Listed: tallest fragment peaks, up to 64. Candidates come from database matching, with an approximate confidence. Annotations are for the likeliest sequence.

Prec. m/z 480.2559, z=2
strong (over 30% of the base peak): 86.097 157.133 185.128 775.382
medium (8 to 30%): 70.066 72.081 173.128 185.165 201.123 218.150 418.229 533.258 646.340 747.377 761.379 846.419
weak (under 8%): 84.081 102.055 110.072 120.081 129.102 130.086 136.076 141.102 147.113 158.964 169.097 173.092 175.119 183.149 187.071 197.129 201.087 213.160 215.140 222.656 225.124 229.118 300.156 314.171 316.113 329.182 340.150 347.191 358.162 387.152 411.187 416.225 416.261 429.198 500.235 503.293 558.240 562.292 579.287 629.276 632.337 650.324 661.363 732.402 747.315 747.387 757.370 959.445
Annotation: 84.081 Imm-K-NH3, 86.097 Imm-L/I, 102.055 Imm-E, 129.102 y1-H2O, 130.086 y1-NH3, 147.113 y1, 157.133 a2, 173.092 int(AE-CO), 185.128 b2, 187.071 int(DA), 201.087 int(AE), 201.123 y2-NH3, 218.150 y2, 229.118 int(LD), 300.156 int(LDA), 314.171 b3, 316.113 int(DAE), 329.182 y3-H2O, 340.150 int(ELD-H2O), 347.191 y3, 358.162 int(ELD), 387.152 int(DAEA), 418.229 y4, 429.198 int(AELD), 533.258 y5, 646.340 y6, 757.370 y7-H2O, 775.382 y7, 846.419 y8
Rank 1: LAELDAEAK (firm, 99%)
Modifications: none
Theoretical neutral mass: 958.4971 Da
Precursor mass error: +0.1 ppm
Explained intensity: 67%
Species: Nitrososphaera viennensis

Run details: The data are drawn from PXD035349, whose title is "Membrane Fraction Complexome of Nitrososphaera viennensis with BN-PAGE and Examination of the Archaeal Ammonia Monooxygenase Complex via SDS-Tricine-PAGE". Source organism: Nitrososphaera viennensis EN76. Protease: trypsin. Spectra were acquired on Q Exactive HF. Multiply charged fragments may be listed at their singly charged m/z, since the data were charge-deconvoluted.